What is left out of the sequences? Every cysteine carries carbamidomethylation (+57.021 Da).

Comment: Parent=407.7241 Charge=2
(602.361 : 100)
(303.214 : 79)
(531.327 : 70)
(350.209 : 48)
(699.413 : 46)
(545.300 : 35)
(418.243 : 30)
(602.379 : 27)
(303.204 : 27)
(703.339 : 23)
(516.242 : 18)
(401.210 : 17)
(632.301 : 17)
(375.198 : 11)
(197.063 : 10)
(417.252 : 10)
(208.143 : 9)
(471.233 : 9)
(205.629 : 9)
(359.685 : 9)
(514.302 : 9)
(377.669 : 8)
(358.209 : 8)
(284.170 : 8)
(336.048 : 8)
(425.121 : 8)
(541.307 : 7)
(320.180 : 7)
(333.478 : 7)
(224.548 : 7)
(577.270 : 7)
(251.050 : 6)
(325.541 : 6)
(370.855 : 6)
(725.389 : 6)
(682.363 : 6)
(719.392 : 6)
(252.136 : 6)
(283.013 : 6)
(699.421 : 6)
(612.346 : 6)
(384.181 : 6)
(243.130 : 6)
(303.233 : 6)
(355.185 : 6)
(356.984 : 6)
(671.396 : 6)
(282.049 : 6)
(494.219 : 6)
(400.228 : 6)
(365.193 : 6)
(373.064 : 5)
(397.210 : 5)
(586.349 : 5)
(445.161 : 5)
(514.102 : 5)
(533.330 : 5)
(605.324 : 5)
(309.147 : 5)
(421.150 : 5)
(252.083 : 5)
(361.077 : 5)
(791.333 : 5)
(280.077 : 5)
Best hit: DPAIDKR
Posterior probability: 0.99
Close rivals: none
Chemical formula: C34H59N11O12
Monoisotopic mass: 813.4345 Da
Matched intensity: 47%
Backbone bonds with an ion: 5 of 6
From protein: Methane oxygenase, PmoA family (CCNA_01600, A0A0H3C711)
Organism: Caulobacter vibrioides
Precursor neutral mass: 813.434 Da
Order not shown by the fragments: K6-R7
Peak labels: y5 602.361, y2 303.214, y4 531.327, y6++ 350.209, y6 699.413, y3 418.243, y3-NH3 401.210, y4-NH3 514.302, b5-H2O 494.219, y3-H2O 400.228, b4 397.210

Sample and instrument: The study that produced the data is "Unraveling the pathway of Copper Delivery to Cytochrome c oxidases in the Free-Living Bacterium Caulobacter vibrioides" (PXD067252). Material from Caulobacter vibrioides NA1000 was analysed. Digested with trypsin. Spectra were acquired on timsTOF Pro.